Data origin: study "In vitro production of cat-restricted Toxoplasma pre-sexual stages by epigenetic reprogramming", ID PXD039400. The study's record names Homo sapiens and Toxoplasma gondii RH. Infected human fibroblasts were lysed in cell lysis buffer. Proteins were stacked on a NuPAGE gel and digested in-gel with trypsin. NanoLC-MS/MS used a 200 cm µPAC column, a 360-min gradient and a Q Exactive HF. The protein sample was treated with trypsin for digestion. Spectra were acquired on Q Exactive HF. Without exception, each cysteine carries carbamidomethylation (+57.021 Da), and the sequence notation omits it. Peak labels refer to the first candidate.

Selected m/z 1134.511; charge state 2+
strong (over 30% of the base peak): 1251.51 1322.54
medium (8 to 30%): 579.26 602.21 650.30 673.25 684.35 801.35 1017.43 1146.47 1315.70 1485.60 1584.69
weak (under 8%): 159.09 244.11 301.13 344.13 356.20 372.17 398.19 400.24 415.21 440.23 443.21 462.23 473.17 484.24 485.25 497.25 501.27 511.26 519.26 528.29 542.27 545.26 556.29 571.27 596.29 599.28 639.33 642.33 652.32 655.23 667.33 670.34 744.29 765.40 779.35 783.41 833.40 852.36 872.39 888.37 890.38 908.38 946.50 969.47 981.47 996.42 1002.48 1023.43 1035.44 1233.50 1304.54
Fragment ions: 579.26 [y5]; 650.30 [y6 +A]; 779.35 [y7 +E]; 908.38 [y8 +E]; 1023.43 [y9 +D]; 1251.51 [y11 +PM]; 1322.54 [y12 +A]; 1485.60 [y13 +Y]; 1584.69 [y14 +V]; 485.25 [b5]; 556.29 [b6 +A]; 684.35 [b7 +Q]; 783.41 [b8 +V]; 946.50 [b9 +Y]; 890.38 [y8-H2O]; 1233.50 [y11-H2O]; 1304.54 [y12-H2O]; 667.33 [b7-NH3]; 765.40 [b8-H2O]; 528.29 [a6]; 244.11 [int. GW]; 301.13 [int. GWG]; 344.13 [int. PMD]; 356.20 [int. GAQV]; 372.17 [int. AGWG]; 443.21 [int. WGAQ]; 473.17 [int. PMDE]; 602.21 [int. PMDEE]; 673.25 [int. PMDEEA]; 159.09 [imm. W]
Matches:
1. IAGWGAQVYAPMDEEAKSEES, probability 99%
Mods: none; Explained intensity: 67%; Observed mass: 2267.007 Da; Residues whose order the peaks leave open: I1-G5, P11-M12, K17-S21